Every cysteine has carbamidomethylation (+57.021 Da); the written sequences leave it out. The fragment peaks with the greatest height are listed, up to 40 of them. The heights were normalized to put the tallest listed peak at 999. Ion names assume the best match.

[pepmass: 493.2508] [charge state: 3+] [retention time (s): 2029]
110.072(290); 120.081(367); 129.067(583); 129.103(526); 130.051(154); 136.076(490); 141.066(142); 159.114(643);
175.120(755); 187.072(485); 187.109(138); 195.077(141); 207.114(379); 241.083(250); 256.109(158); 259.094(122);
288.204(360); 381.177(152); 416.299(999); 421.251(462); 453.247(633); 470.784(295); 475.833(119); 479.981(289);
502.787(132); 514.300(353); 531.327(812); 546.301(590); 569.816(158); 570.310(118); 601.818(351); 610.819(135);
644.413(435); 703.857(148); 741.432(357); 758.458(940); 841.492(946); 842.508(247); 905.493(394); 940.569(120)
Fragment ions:
- b2, 129.067
- int. SV-CO, 159.114
- y1, 175.120
- int. GE, 187.072
- int. SV, 187.109
- int. EE-H2O, 241.083
- int. EE, 259.094
- y2, 288.204
- y3, 416.299
- y7-CH4SO++, 421.251
- y7++, 453.247
- y8-CH4SO++, 470.784
- y8++, 502.787
- y4-NH3, 514.300
- y4, 531.327
- y9++, 546.301
- y10-H2O++, 601.818
- y10++, 610.819
- y5, 644.413
- y12++, 703.857
- y6-NH3, 741.432
- y6, 758.458
- y7-CH4SO, 841.492
- y7, 905.493
- y8-CH4SO, 940.569
Sequence: AGEESVM[Oxidation]NLDKLR (99%)
Mods: oxidation on M7
Monoisotopic mass: 1476.7242 Da
Precursor mass error: +4.3 ppm
Bonds covered: 12 of 12
Species: Homo sapiens

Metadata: Organism(s): Homo sapiens. Fragmentation mode: HCD.